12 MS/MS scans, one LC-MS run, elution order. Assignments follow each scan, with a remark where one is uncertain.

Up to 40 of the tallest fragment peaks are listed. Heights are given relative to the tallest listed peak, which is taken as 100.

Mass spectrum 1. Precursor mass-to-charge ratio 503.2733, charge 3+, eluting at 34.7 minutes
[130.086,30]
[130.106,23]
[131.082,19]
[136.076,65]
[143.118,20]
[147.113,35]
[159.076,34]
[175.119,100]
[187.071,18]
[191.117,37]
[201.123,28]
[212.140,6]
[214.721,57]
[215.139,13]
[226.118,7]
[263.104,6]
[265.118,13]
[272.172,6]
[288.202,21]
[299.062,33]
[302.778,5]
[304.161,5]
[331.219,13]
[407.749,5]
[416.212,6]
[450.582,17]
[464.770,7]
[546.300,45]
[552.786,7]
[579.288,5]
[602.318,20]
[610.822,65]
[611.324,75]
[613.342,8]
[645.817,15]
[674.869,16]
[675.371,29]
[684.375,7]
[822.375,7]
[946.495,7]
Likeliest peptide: GTKEYNLALGERR with an M+1 precursor
Confidence in the match: 0.99
PTMs: none
Observed mass: 1506.798 Da (M+1 peak)
Peaks accounted for:
[130.086,30] = unknown
[130.106,23] = unknown
[131.082,19] = a2
[136.076,65] = Y immonium
[143.118,20] = unknown
[147.113,35] = unknown
[159.076,34] = b2
[175.119,100] = y1
[187.071,18] = int(GE)
[191.117,37] = unknown
[201.123,28] = unknown
[212.140,6] = unknown
[214.721,57] = unknown
[215.139,13] = unknown
[226.118,7] = unknown
[263.104,6] = unknown
[265.118,13] = unknown
[272.172,6] = unknown
[288.202,21] = unknown
[299.062,33] = unknown
[302.778,5] = unknown
[304.161,5] = unknown
[331.219,13] = y2
[407.749,5] = y7(2+)
[416.212,6] = b4
[450.582,17] = unknown
[464.770,7] = y8(2+)
[546.300,45] = y9(2+)
[552.786,7] = unknown
[579.288,5] = unknown
[602.318,20] = y10-NH3(2+)
[610.822,65] = y10(2+)
[611.324,75] = y10(2+) 13C
[613.342,8] = y5-NH3
[645.817,15] = unknown
[674.869,16] = y11(2+)
[675.371,29] = y11(2+) 13C
[684.375,7] = y6-NH3
[822.375,7] = unknown
[946.495,7] = unknown

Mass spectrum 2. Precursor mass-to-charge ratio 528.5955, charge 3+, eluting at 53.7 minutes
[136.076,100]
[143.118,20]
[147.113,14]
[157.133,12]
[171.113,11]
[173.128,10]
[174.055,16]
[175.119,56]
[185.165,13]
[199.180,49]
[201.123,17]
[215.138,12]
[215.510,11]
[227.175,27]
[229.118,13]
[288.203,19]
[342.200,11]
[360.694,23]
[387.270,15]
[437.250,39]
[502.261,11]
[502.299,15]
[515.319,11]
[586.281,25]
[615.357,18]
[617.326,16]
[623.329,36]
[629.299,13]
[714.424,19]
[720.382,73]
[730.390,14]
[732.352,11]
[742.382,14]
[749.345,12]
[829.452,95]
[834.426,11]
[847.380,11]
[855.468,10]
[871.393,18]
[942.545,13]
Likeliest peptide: NKEDVYNPWYVR with an M+1 precursor
Confidence in the match: 0.99
PTMs: none
Observed mass: 1582.765 Da (M+1 peak)
Peaks accounted for:
[136.076,100] = Y immonium
[143.118,20] = unknown
[147.113,14] = unknown
[157.133,12] = unknown
[171.113,11] = unknown
[173.128,10] = unknown
[174.055,16] = unknown
[175.119,56] = y1
[185.165,13] = unknown
[199.180,49] = unknown
[201.123,17] = unknown
[215.138,12] = unknown
[215.510,11] = unknown
[227.175,27] = unknown
[229.118,13] = unknown
[288.203,19] = unknown
[342.200,11] = unknown
[360.694,23] = y5(2+)
[387.270,15] = unknown
[437.250,39] = y3
[502.261,11] = unknown
[502.299,15] = unknown
[515.319,11] = unknown
[586.281,25] = b5
[615.357,18] = unknown
[617.326,16] = unknown
[623.329,36] = y4
[629.299,13] = unknown
[714.424,19] = unknown
[720.382,73] = y5
[730.390,14] = unknown
[732.352,11] = unknown
[742.382,14] = unknown
[749.345,12] = b6
[829.452,95] = unknown
[834.426,11] = y6
[847.380,11] = unknown
[855.468,10] = unknown
[871.393,18] = unknown
[942.545,13] = unknown

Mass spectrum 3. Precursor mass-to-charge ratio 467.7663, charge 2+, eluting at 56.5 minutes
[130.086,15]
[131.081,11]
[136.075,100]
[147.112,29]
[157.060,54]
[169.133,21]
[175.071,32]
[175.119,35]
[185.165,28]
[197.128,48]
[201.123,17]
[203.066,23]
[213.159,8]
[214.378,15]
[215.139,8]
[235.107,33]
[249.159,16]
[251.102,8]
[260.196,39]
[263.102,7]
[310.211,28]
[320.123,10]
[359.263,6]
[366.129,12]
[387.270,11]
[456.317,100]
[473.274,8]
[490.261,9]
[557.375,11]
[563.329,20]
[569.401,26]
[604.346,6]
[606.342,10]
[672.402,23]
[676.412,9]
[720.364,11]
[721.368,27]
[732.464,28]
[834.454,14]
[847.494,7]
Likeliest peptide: SN(+0.98)YLPVIK
Confidence in the match: 0.99
PTMs: deamidation on N2
Observed mass: 933.518 Da
Peaks accounted for:
[130.086,15] = y1-NH3
[131.081,11] = unknown
[136.075,100] = Y immonium
[147.112,29] = y1
[157.060,54] = unknown
[169.133,21] = int(PV-CO)
[175.071,32] = a2
[175.119,35] = unknown
[185.165,28] = int(VI-CO)
[197.128,48] = int(PV)
[201.123,17] = unknown
[203.066,23] = b2
[213.159,8] = int(VI)
[214.378,15] = unknown
[215.139,8] = unknown
[235.107,33] = unknown
[249.159,16] = unknown
[251.102,8] = unknown
[260.196,39] = y2
[263.102,7] = unknown
[310.211,28] = int(LPV)
[320.123,10] = unknown
[359.263,6] = y3
[366.129,12] = b3
[387.270,11] = unknown
[456.317,100] = y4
[473.274,8] = int(YLPV)
[490.261,9] = unknown
[557.375,11] = unknown
[563.329,20] = unknown
[569.401,26] = y5
[604.346,6] = unknown
[606.342,10] = unknown
[672.402,23] = unknown
[676.412,9] = unknown
[720.364,11] = unknown
[721.368,27] = unknown
[732.464,28] = y6
[834.454,14] = unknown
[847.494,7] = y7

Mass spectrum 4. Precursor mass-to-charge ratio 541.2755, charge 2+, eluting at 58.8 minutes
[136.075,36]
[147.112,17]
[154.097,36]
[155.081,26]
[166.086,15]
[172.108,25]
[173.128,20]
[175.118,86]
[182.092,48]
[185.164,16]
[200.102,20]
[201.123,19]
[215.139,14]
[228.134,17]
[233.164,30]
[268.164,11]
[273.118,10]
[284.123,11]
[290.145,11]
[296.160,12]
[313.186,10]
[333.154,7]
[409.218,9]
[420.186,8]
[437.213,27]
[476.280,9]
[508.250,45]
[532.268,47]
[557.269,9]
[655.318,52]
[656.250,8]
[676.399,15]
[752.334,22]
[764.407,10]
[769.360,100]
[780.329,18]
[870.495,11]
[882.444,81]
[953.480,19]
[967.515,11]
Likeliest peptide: QAINFAFN(+0.98)R
Confidence in the match: 0.99
PTMs: deamidation on N8
Observed mass: 1080.536 Da
Peaks accounted for:
[136.075,36] = unknown
[147.112,17] = unknown
[154.097,36] = unknown
[155.081,26] = unknown
[166.086,15] = unknown
[172.108,25] = a2
[173.128,20] = unknown
[175.118,86] = y1
[182.092,48] = b2-H2O
[185.164,16] = unknown
[200.102,20] = b2
[201.123,19] = unknown
[215.139,14] = unknown
[228.134,17] = int(IN)
[233.164,30] = unknown
[268.164,11] = unknown
[273.118,10] = y2-NH3
[284.123,11] = unknown
[290.145,11] = y2
[296.160,12] = b3-NH3
[313.186,10] = b3
[333.154,7] = int(NFA)
[409.218,9] = b4-H2O
[420.186,8] = y3-NH3
[437.213,27] = y3
[476.280,9] = unknown
[508.250,45] = y4
[532.268,47] = precursor-H2O(2+)
[557.269,9] = b5-NH3
[655.318,52] = y5
[656.250,8] = unknown
[676.399,15] = unknown
[752.334,22] = y6-NH3
[764.407,10] = unknown
[769.360,100] = y6
[780.329,18] = unknown
[870.495,11] = unknown
[882.444,81] = y7
[953.480,19] = y8
[967.515,11] = unknown

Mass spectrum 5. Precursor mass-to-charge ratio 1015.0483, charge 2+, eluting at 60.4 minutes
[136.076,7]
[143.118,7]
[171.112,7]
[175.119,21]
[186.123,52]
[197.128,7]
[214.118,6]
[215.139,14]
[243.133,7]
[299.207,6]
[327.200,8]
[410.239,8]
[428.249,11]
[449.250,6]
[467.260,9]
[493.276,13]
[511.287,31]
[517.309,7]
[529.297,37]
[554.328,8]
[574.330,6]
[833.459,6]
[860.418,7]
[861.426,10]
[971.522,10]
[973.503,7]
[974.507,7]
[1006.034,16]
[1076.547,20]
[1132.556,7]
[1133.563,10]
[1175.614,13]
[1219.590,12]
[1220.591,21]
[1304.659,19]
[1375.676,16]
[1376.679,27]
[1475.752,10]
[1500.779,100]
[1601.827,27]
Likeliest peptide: GGVIVGAVGVSGGSVAEDTAVAR with an M+1 precursor
Confidence in the match: 0.90
PTMs: none
Observed mass: 2028.082 Da (M+1 peak)
Peaks accounted for:
[136.076,7] = unknown
[143.118,7] = unknown
[171.112,7] = unknown
[175.119,21] = y1
[186.123,52] = a3
[197.128,7] = unknown
[214.118,6] = b3
[215.139,14] = unknown
[243.133,7] = unknown
[299.207,6] = a4
[327.200,8] = b4
[410.239,8] = unknown
[428.249,11] = unknown
[449.250,6] = unknown
[467.260,9] = unknown
[493.276,13] = unknown
[511.287,31] = unknown
[517.309,7] = y5
[529.297,37] = unknown
[554.328,8] = b7
[574.330,6] = unknown
[833.459,6] = unknown
[860.418,7] = unknown
[861.426,10] = unknown
[971.522,10] = unknown
[973.503,7] = unknown
[974.507,7] = unknown
[1006.034,16] = precursor-NH3(2+)
[1076.547,20] = unknown
[1132.556,7] = y12
[1133.563,10] = y12 13C
[1175.614,13] = unknown
[1219.590,12] = y13
[1220.591,21] = y13 13C
[1304.659,19] = unknown
[1375.676,16] = y15
[1376.679,27] = y15 13C
[1475.752,10] = unknown
[1500.779,100] = unknown
[1601.827,27] = unknown

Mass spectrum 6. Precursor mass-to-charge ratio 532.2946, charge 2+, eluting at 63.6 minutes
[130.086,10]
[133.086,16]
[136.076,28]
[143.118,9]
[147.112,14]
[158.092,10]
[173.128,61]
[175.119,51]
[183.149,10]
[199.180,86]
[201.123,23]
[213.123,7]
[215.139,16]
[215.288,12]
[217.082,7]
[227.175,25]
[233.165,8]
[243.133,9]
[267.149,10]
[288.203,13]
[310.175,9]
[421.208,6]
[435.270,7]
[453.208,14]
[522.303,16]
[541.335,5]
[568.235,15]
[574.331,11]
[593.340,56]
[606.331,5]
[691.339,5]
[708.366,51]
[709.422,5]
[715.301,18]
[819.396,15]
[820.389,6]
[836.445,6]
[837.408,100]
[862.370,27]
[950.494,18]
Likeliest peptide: LLEN(+0.98)ASFLR
Confidence in the match: 0.99
PTMs: deamidation on N4
Observed mass: 1062.575 Da
Peaks accounted for:
[130.086,10] = unknown
[133.086,16] = unknown
[136.076,28] = unknown
[143.118,9] = unknown
[147.112,14] = unknown
[158.092,10] = y1-NH3
[173.128,61] = unknown
[175.119,51] = y1
[183.149,10] = unknown
[199.180,86] = a2
[201.123,23] = unknown
[213.123,7] = unknown
[215.139,16] = int(LE-CO)
[215.288,12] = unknown
[217.082,7] = unknown
[227.175,25] = b2
[233.165,8] = unknown
[243.133,9] = int(LE)
[267.149,10] = unknown
[288.203,13] = y2
[310.175,9] = unknown
[421.208,6] = unknown
[435.270,7] = y3
[453.208,14] = unknown
[522.303,16] = y4
[541.335,5] = unknown
[568.235,15] = unknown
[574.331,11] = unknown
[593.340,56] = y5
[606.331,5] = unknown
[691.339,5] = y6-NH3
[708.366,51] = y6
[709.422,5] = unknown
[715.301,18] = unknown
[819.396,15] = y7-H2O
[820.389,6] = y7-NH3
[836.445,6] = unknown
[837.408,100] = y7
[862.370,27] = unknown
[950.494,18] = y8

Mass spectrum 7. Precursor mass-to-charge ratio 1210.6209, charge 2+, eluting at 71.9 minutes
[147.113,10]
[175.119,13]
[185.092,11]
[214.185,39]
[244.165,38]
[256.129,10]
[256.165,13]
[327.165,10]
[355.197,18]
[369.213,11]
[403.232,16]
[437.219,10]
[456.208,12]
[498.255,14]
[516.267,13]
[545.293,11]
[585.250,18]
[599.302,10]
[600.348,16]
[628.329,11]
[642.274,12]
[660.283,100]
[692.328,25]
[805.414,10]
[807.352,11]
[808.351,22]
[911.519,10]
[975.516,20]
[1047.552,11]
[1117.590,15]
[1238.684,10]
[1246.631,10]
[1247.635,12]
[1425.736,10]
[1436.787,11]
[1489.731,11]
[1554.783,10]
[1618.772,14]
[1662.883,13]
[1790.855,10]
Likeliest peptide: ALTTELTAEN(+0.98)QEAAGLIM(+15.99)TAEPK with an M+1 precursor
Confidence in the match: 0.70
Next best: ALTTELTAENQ(+0.98)EAAGLIM(+15.99)TAEPK with an M+1 precursor 0.20
Observed mass: 2419.227 Da (M+1 peak)
Peaks accounted for (best match):
[147.113,10] = y1
[175.119,13] = unknown
[185.092,11] = unknown
[214.185,39] = unknown
[244.165,38] = y2
[256.129,10] = unknown
[256.165,13] = unknown
[327.165,10] = unknown
[355.197,18] = y3-H2O
[369.213,11] = b4-H2O
[403.232,16] = unknown
[437.219,10] = unknown
[456.208,12] = unknown
[498.255,14] = b5-H2O
[516.267,13] = b5
[545.293,11] = y5
[585.250,18] = unknown
[599.302,10] = unknown
[600.348,16] = unknown
[628.329,11] = y6-CH4SO
[642.274,12] = unknown
[660.283,100] = unknown
[692.328,25] = y6
[805.414,10] = y7
[807.352,11] = unknown
[808.351,22] = unknown
[911.519,10] = y9-CH4SO
[975.516,20] = y9
[1047.552,11] = unknown
[1117.590,15] = y11
[1238.684,10] = unknown
[1246.631,10] = y12
[1247.635,12] = y12 13C
[1425.736,10] = unknown
[1436.787,11] = unknown
[1489.731,11] = y14
[1554.783,10] = unknown
[1618.772,14] = y15
[1662.883,13] = unknown
[1790.855,10] = y17

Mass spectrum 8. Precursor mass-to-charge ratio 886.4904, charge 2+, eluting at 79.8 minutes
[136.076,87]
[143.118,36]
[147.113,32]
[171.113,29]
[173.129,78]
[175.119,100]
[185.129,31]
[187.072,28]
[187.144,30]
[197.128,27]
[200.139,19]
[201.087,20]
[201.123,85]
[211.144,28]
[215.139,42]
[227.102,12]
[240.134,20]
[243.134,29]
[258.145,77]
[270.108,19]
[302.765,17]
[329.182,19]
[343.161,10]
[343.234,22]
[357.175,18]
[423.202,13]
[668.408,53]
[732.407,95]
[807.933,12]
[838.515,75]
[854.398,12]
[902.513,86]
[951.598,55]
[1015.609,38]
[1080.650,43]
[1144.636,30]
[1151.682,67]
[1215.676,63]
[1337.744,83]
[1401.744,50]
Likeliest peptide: TVGIN(+0.98)AAEIGLPVITM(+15.99)R
Confidence in the match: 0.85
PTMs: deamidation on N5 and oxidation on M16
Observed mass: 1770.966 Da
Peaks accounted for:
[136.076,87] = unknown
[143.118,36] = int(GI-CO)
[147.113,32] = unknown
[171.113,29] = int(GI)
[173.129,78] = a2
[175.119,100] = y1
[185.129,31] = unknown
[187.072,28] = int(N(+0.98)A)
[187.144,30] = int(IT-CO)
[197.128,27] = int(PV)
[200.139,19] = unknown
[201.087,20] = int(AE)
[201.123,85] = b2
[211.144,28] = int(LP)
[215.139,42] = int(IT)
[227.102,12] = unknown
[240.134,20] = b3-H2O
[243.134,29] = int(EI)
[258.145,77] = b3
[270.108,19] = unknown
[302.765,17] = unknown
[329.182,19] = unknown
[343.161,10] = unknown
[343.234,22] = unknown
[357.175,18] = int(GIN(+0.98)A)
[423.202,13] = y3
[668.408,53] = y6-CH4SO
[732.407,95] = y6
[807.933,12] = unknown
[838.515,75] = y8-CH4SO
[854.398,12] = unknown
[902.513,86] = y8
[951.598,55] = y9-CH4SO
[1015.609,38] = unknown
[1080.650,43] = unknown
[1144.636,30] = y10
[1151.682,67] = y11-CH4SO
[1215.676,63] = y11
[1337.744,83] = y13-CH4SO
[1401.744,50] = y13

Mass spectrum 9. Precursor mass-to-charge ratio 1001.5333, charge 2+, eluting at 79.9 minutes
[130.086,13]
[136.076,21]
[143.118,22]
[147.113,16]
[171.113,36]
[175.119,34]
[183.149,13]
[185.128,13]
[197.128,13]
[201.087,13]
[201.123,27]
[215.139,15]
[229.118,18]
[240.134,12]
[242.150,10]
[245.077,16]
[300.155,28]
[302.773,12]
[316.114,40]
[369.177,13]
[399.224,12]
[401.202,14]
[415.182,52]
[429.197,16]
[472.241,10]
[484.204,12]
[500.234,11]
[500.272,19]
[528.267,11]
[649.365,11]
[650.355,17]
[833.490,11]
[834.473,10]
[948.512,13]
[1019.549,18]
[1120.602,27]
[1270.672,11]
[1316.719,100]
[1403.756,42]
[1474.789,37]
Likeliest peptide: VAEDIASPVTAN(+0.98)AIQQFVK
Confidence in the match: 0.40
Next best: VAEDIASPVTANAIQ(+0.98)QFVK 0.30; VAEDIASPVTANAIQQ(+0.98)FVK 0.20
The peaks do not settle the modification site.
Observed mass: 2001.052 Da
Peaks accounted for (best match):
[130.086,13] = y1-NH3
[136.076,21] = unknown
[143.118,22] = a2
[147.113,16] = y1
[171.113,36] = b2
[175.119,34] = unknown
[183.149,13] = unknown
[185.128,13] = int(IA)
[197.128,13] = int(PV)
[201.087,13] = int(AE)
[201.123,27] = int(VT)
[215.139,15] = unknown
[229.118,18] = int(DI)
[240.134,12] = unknown
[242.150,10] = int(IQ)
[245.077,16] = int(ED)
[300.155,28] = b3
[302.773,12] = unknown
[316.114,40] = int(AED)
[369.177,13] = unknown
[399.224,12] = unknown
[401.202,14] = unknown
[415.182,52] = b4
[429.197,16] = int(AEDI)
[472.241,10] = unknown
[484.204,12] = unknown
[500.234,11] = unknown
[500.272,19] = a5
[528.267,11] = b5
[649.365,11] = y5
[650.355,17] = y12-NH3(2+)
[833.490,11] = y7
[834.473,10] = unknown
[948.512,13] = y8
[1019.549,18] = y9
[1120.602,27] = y10
[1270.672,11] = unknown
[1316.719,100] = y12
[1403.756,42] = y13
[1474.789,37] = y14

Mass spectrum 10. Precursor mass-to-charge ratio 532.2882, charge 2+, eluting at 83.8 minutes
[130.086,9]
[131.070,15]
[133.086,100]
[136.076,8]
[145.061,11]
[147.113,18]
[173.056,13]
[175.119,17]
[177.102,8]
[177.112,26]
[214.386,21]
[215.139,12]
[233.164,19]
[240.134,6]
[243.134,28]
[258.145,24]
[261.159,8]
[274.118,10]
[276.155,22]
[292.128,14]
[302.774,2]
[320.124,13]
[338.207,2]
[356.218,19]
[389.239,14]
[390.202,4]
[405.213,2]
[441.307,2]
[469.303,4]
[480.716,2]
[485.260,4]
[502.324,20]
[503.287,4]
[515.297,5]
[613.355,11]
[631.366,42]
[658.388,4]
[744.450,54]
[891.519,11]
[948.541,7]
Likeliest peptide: N(+0.98)GFLELIEK
Confidence in the match: 0.99
PTMs: deamidation on N1
Observed mass: 1062.562 Da
Peaks accounted for:
[130.086,9] = y1-NH3
[131.070,15] = unknown
[133.086,100] = unknown
[136.076,8] = unknown
[145.061,11] = a2
[147.113,18] = y1
[173.056,13] = b2
[175.119,17] = unknown
[177.102,8] = unknown
[177.112,26] = unknown
[214.386,21] = unknown
[215.139,12] = int(LE-CO)
[233.164,19] = int(FL-CO)
[240.134,6] = unknown
[243.134,28] = int(LE)
[258.145,24] = y2-H2O
[261.159,8] = int(FL)
[274.118,10] = unknown
[276.155,22] = y2
[292.128,14] = a3
[302.774,2] = unknown
[320.124,13] = b3
[338.207,2] = int(LEL-H2O)
[356.218,19] = int(LEL)
[389.239,14] = y3
[390.202,4] = int(FLE)
[405.213,2] = unknown
[441.307,2] = unknown
[469.303,4] = int(LELI)
[480.716,2] = unknown
[485.260,4] = int(ELIE)
[502.324,20] = y4
[503.287,4] = int(FLEL)
[515.297,5] = unknown
[613.355,11] = y5-H2O
[631.366,42] = y5
[658.388,4] = unknown
[744.450,54] = y6
[891.519,11] = y7
[948.541,7] = y8

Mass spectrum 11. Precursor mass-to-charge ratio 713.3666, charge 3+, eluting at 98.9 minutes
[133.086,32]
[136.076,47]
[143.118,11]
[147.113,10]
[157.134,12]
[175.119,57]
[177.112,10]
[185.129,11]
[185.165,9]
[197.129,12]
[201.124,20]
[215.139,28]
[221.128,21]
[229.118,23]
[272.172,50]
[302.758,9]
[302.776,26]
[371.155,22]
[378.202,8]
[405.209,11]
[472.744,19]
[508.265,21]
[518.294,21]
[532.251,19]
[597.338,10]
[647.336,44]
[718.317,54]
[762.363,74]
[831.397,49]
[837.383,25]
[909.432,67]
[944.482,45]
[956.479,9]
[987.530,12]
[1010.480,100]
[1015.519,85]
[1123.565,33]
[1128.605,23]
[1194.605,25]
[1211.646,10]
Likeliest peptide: YRPN(+0.98)ADILALTFDELTER
Confidence in the match: 0.95
PTMs: deamidation on N4
Observed mass: 2137.078 Da
Peaks accounted for:
[133.086,32] = unknown
[136.076,47] = Y immonium
[143.118,11] = unknown
[147.113,10] = unknown
[157.134,12] = int(LA-CO)
[175.119,57] = y1
[177.112,10] = unknown
[185.129,11] = int(LA)
[185.165,9] = unknown
[197.129,12] = int(LT-H2O)
[201.124,20] = int(DI-CO)
[215.139,28] = int(LT)
[221.128,21] = unknown
[229.118,23] = int(DI)
[272.172,50] = unknown
[302.758,9] = unknown
[302.776,26] = unknown
[371.155,22] = unknown
[378.202,8] = unknown
[405.209,11] = y3
[472.744,19] = b8(2+)
[508.265,21] = b9(2+)
[518.294,21] = y4
[532.251,19] = b4
[597.338,10] = unknown
[647.336,44] = y5
[718.317,54] = b6
[762.363,74] = y6
[831.397,49] = b7
[837.383,25] = unknown
[909.432,67] = y7
[944.482,45] = b8
[956.479,9] = unknown
[987.530,12] = a9
[1010.480,100] = y8
[1015.519,85] = b9
[1123.565,33] = y9
[1128.605,23] = b10
[1194.605,25] = y10
[1211.646,10] = b11-H2O

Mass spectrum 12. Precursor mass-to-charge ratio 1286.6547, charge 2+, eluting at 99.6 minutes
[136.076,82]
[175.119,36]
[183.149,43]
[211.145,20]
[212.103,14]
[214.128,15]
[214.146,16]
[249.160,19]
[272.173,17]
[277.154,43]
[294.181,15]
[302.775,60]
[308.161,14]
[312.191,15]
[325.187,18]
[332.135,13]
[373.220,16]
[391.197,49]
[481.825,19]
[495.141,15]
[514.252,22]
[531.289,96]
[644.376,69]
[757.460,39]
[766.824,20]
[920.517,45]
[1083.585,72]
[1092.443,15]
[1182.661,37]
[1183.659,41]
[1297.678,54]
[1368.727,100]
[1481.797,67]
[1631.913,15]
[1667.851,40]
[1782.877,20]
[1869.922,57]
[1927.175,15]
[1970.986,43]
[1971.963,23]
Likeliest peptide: YLNPLTSDGEIADVYYIIGTTPR with an M+1 precursor
Confidence in the match: 0.99
PTMs: none
Observed mass: 2571.295 Da (M+1 peak)
Peaks accounted for:
[136.076,82] = Y immonium
[175.119,36] = y1
[183.149,43] = int(PL-CO)
[211.145,20] = int(PL)
[212.103,14] = int(NP)
[214.128,15] = unknown
[214.146,16] = unknown
[249.160,19] = a2
[272.173,17] = y2
[277.154,43] = b2
[294.181,15] = int(PLT-H2O)
[302.775,60] = unknown
[308.161,14] = unknown
[312.191,15] = int(PLT)
[325.187,18] = int(LNP)
[332.135,13] = unknown
[373.220,16] = y3
[391.197,49] = b3
[481.825,19] = unknown
[495.141,15] = unknown
[514.252,22] = int(PLTSD)
[531.289,96] = y5
[644.376,69] = y6
[757.460,39] = y7
[766.824,20] = unknown
[920.517,45] = y8
[1083.585,72] = y9
[1092.443,15] = unknown
[1182.661,37] = y10
[1183.659,41] = y10 13C
[1297.678,54] = y11
[1368.727,100] = y12
[1481.797,67] = y13
[1631.913,15] = unknown
[1667.851,40] = y15
[1782.877,20] = y16
[1869.922,57] = y17
[1927.175,15] = unknown
[1970.986,43] = y18
[1971.963,23] = unknown

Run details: The sample was digested using trypsin. Mass spectrometer: Q Exactive.